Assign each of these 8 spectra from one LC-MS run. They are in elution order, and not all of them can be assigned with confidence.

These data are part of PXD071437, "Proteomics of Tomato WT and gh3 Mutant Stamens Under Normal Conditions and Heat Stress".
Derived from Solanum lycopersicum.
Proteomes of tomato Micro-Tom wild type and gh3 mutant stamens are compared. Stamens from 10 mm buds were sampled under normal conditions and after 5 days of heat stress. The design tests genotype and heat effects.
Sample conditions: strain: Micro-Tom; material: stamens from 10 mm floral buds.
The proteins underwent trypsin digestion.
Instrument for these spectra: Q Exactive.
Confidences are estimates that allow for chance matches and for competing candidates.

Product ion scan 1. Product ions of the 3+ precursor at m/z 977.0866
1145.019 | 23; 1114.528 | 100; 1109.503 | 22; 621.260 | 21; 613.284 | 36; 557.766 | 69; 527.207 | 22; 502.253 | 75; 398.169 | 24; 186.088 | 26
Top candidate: [-17.0265]-QTGQEDAGDNNKDSTAAEPEEKEPEEK
Conf.: 60%
Other candidates: none
Neutral mass: 2928.238 Da
Fragment annotation:
y9 1114.528
y4 502.253
y9 2+ 557.766
y5-H2O 613.284
int. GQ 186.088
b4 398.169
b5 527.207
b12 2+ 621.260

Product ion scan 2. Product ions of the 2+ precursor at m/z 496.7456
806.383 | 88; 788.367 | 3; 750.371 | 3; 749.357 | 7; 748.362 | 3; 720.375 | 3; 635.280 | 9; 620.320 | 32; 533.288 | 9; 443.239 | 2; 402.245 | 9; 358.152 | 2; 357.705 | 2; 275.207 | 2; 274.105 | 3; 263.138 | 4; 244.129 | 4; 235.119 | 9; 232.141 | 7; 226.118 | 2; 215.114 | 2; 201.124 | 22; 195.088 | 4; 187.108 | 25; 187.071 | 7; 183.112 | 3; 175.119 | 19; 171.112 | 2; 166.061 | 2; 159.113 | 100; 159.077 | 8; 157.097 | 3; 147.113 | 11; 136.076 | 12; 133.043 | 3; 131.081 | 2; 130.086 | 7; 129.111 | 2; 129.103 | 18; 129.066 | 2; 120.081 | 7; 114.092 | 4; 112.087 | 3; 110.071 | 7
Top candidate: SVGESMAVGR
Conf.: 99%
Other candidates: none
Error: +1.0 ppm
Neutral mass: 991.477 Da
Fragment annotation:
a2 159.113
y8 806.383
y6 620.320
b2 187.108
y1 175.119
int. VG-CO 129.103
y5 533.288
y4 402.245
int. GE-CO 159.077
y2 232.141
y7 749.357
int. GE 187.071
b3 244.129
y8-H2O 788.367
int. VG 157.097
imm. R-NH3 112.087
int. GES 274.105
b3-H2O 226.118
int. AV 171.112
y2-NH3 215.114

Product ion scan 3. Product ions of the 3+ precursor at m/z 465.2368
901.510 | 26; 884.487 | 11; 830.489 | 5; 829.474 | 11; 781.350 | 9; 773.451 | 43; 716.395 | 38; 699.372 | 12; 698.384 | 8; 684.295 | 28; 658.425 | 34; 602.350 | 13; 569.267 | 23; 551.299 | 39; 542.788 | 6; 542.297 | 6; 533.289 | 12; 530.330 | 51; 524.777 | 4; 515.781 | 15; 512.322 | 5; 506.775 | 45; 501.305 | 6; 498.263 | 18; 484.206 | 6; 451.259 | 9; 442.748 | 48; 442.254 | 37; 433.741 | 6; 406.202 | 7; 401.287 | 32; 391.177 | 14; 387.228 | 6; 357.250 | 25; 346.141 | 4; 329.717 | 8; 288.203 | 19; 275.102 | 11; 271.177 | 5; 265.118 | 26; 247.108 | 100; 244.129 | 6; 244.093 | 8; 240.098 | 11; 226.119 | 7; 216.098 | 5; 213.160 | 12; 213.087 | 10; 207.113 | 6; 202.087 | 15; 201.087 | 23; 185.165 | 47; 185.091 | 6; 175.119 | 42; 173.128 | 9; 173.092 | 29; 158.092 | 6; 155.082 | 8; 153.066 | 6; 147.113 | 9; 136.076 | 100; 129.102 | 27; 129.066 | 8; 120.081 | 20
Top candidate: EYAEQDKELIR
Conf.: 99%
Other candidates: none
Error: +0.0 ppm
Neutral mass: 1392.689 Da
Fragment annotation:
imm. Y 136.076
y4 530.330
y7-NH3 2+ 442.748
y8-H2O 2+ 506.775
y6 773.451
y1 175.119
y9 2+ 551.299
y7-H2O 2+ 442.254
y5 658.425
y3 401.287
int. AE-CO 173.092
a2 265.118
y7 901.510
int. AE 201.087
y2 288.203
y8 2+ 515.781
y7-NH3 884.487
b2-H2O 275.102
y7 2+ 451.259
int. QD 244.093
y5 2+ 329.717
int. DK 244.129
y9-H2O 2+ 542.297
y6 2+ 387.228
y1-NH3 158.092
y9-NH3 2+ 542.788
y4-H2O 512.322
y2-NH3 271.177
int. QD-CO 216.098
b3-H2O 346.141
Probable co-eluting peptide: VLNTGSPIK [z=2] - y1 147.113, b2 213.160, y3 357.250, y5 501.305, y6 602.350, y7 716.395, y8 829.474

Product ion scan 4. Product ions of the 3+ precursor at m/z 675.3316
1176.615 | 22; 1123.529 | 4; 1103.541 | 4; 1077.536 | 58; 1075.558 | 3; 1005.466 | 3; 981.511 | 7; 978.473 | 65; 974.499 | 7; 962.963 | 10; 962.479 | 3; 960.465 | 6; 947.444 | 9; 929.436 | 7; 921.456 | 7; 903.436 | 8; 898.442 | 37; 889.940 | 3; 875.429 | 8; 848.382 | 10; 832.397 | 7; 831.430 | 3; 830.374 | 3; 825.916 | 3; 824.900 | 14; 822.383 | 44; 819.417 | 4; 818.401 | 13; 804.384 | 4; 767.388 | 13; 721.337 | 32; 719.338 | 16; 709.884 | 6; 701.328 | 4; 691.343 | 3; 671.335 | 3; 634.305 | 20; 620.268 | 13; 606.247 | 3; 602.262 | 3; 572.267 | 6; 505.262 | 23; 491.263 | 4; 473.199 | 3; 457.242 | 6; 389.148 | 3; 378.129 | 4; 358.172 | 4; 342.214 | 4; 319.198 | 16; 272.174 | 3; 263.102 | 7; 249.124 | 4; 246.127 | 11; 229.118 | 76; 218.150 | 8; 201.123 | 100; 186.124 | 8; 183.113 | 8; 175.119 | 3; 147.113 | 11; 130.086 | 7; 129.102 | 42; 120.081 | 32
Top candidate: VEFDDGGKVVGVTSEGETAK
Conf.: 99%
Other candidates: none
Error: -0.8 ppm
Neutral mass: 2022.973 Da
Fragment annotation:
a2 201.123
b2 229.118
y10 978.473
y11 1077.536
y8 822.383
y1-H2O 129.102
y18 2+ 898.442
y7 721.337
imm. F 120.081
y5 505.262
y12 1176.615
y6 634.305
y3 319.198
y17 2+ 824.900
y16 2+ 767.388
y1 147.113
b8 848.382
y19 2+ 962.963
b9 947.444
y2 218.150
int. GK 186.124
y9-H2O 903.436
y9 921.456
y1-NH3 130.086
int. FD 263.102
b9-H2O 929.436
y15 2+ 709.884
y10-H2O 960.465
int. GGKV 342.214
y8-H2O 804.384
int. FDD 378.129
b3-H2O 358.172
b11 1103.541
b8-H2O 830.374
b4-H2O 473.199
b5 606.247

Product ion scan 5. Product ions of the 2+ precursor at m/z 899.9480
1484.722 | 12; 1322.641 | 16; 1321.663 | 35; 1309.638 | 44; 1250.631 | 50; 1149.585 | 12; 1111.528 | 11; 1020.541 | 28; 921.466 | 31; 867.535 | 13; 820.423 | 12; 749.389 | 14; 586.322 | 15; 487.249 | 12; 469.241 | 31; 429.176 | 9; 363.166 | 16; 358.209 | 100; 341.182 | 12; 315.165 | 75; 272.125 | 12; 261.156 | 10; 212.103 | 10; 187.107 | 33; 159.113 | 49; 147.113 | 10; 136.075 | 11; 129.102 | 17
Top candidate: SVQYATEVTAYVEPNK
Conf.: 99%
Other candidates: none
Error: +1.6 ppm
Neutral mass: 1797.881 Da
Fragment annotation:
y3 358.209
b3 315.165
y11 1250.631
a2 159.113
y12 1321.663
b2 187.107
y4-H2O 469.241
y8 921.466
y9 1020.541
y1-H2O 129.102
int. QYA 363.166
y5 586.322
y6 749.389
y4 487.249
y3-NH3 341.182
y10 1149.585
y13 1484.722
y7 820.423
imm. Y 136.075
int. PN 212.103
y2 261.156
y1 147.113

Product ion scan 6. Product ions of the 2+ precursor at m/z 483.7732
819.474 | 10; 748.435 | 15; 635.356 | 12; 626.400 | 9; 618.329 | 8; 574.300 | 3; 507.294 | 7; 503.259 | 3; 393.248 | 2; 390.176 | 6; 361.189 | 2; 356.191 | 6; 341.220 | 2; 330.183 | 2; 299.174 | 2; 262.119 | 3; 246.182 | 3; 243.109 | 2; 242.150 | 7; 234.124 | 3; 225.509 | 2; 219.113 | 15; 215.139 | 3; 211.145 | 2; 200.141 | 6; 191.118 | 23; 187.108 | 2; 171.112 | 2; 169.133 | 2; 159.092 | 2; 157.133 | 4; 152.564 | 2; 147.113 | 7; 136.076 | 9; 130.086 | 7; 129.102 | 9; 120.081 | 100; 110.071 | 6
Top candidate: FAIQNFVK
Conf.: 99%
Other candidates: none
Error: -1.7 ppm
Neutral mass: 965.532 Da
Fragment annotation:
imm. F 120.081
a2 191.118
b2 219.113
y6 748.435
y5 635.356
y7 819.474
y1-H2O 129.102
y5-NH3 618.329
y1-NH3 130.086
int. IQ 242.150
y4 507.294
y1 147.113
int. IQN 356.191
int. QNF 390.176
int. NF 262.119
int. IQNF 503.259
y2 246.182
b5 574.300
int. NF-CO 234.124
y3 393.248
int. NFV 361.189
int. QN 243.109

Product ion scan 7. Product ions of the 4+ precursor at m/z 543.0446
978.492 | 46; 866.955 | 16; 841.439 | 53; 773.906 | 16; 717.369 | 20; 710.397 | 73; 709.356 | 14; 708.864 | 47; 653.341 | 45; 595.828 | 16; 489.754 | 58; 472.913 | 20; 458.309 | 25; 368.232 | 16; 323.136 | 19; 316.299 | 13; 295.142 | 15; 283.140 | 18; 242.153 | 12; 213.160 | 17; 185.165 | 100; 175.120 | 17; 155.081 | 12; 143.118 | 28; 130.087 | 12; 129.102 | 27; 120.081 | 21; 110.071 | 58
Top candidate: LVQPGGALQDVLHMHDVLAR
Conf.: 99%
Other candidates: none
Error: -1.4 ppm
Neutral mass: 2168.149 Da
Fragment annotation:
a2 185.165
y6 710.397
y8 2+ 489.754
imm. H 110.071
y7 841.439
y12-NH3 2+ 708.864
y8 978.492
y11 2+ 653.341
y4 458.309
y12 2+ 717.369
int. QPG 283.140
b2 213.160
y1 175.120
y13 2+ 773.906
y10 2+ 595.828
int. LQ 242.153
int. PG 155.081

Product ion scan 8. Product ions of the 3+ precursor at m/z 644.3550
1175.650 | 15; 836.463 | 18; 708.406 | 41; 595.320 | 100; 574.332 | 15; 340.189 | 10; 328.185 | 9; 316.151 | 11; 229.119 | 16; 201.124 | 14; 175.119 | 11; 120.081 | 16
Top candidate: LDVLSDLPEIQLGVTYR
Conf.: 90%
Other candidates: none
Error: +1.0 ppm
Neutral mass: 1930.043 Da
Fragment annotation:
y5 595.320
y6 708.406
y7 836.463
b2 229.119
y10 1175.650
a2 201.124
int. LSD 316.151
y1 175.119
int. LPE 340.189
b3 328.185